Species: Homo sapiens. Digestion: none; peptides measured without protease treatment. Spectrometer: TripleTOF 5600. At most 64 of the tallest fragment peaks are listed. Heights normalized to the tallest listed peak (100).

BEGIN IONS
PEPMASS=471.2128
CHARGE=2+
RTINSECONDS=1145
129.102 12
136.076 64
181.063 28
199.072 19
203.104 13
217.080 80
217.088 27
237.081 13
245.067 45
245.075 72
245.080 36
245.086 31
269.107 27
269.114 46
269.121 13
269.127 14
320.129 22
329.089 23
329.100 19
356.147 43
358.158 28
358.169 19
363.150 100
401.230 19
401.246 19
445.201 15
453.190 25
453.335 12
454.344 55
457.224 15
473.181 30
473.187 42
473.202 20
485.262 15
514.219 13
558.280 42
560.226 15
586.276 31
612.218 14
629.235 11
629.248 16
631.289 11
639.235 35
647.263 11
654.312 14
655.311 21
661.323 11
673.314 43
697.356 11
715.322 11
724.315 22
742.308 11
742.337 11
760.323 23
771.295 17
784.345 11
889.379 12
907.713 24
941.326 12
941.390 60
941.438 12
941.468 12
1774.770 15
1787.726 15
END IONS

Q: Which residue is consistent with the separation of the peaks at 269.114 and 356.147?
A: A gap of 87.033 fits serine (S), residue mass 87.032.

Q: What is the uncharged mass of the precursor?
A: (m/z − 1.00728) × 2 = 940.411 Da.

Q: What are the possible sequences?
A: DEIDISSY
Confidence: 0.99

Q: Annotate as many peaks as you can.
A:
y2	269.114
y3	356.147
y6	697.356
b2	245.075
b3	358.158
b4	473.187
b5	586.276
b6	673.314
b7	760.323
b6-H2O	655.311
b7-H2O	742.337
a2	217.080
a4	445.201
a5	558.280
Y immonium	136.076

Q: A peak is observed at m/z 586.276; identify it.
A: Peak m/z 586.276 -> b5: the first 5 residues (DEIDI), charge 1+.